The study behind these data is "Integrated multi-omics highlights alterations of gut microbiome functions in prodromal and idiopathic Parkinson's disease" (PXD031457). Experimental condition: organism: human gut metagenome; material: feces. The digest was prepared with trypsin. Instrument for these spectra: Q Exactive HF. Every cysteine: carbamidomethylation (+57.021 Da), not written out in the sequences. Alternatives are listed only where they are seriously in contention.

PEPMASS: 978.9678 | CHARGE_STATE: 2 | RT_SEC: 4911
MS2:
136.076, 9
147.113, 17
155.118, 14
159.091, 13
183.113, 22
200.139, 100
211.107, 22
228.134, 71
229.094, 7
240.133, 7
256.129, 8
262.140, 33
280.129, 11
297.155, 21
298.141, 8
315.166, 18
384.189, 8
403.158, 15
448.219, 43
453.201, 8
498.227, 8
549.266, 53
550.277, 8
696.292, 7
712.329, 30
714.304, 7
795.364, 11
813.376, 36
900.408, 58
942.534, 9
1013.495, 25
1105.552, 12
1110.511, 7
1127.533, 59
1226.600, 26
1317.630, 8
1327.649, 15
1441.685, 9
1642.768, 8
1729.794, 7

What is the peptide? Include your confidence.
NLSSNNTVNLSTYTWDK
Est. probability: 99%

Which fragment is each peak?
- 147.113: y1
- 262.140: y2
- 448.219: y3
- 549.266: y4
- 712.329: y5
- 813.376: y6
- 900.408: y7
- 1013.495: y8
- 1127.533: y9
- 1226.600: y10
- 1327.649: y11
- 1441.685: y12
- 1642.768: y14
- 1729.794: y15
- 228.134: b2
- 315.166: b3
- 795.364: y6-H2O
- 1110.511: y9-NH3
- 211.107: b2-NH3
- 297.155: b3-H2O
- 298.141: b3-NH3
- 384.189: b4-H2O
- 498.227: b5-H2O
- 714.304: b7-NH3
- 200.139: a2
- 229.094: int. NN
- 403.158: int. TWD
- 136.076: immonium Y
- 159.091: immonium W

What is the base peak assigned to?
m/z 200.139 is labelled a2, which refers to the first 2 residues (NL), charge 1+, minus CO.

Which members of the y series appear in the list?
y1, y2, y3, y4, y5, y6, y7, y8, y9, y10, y11, y12, y14 and y15.

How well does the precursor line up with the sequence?
m/z (calc) = 978.9685; error = -0.7 ppm.

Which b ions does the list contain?
b2 and b3.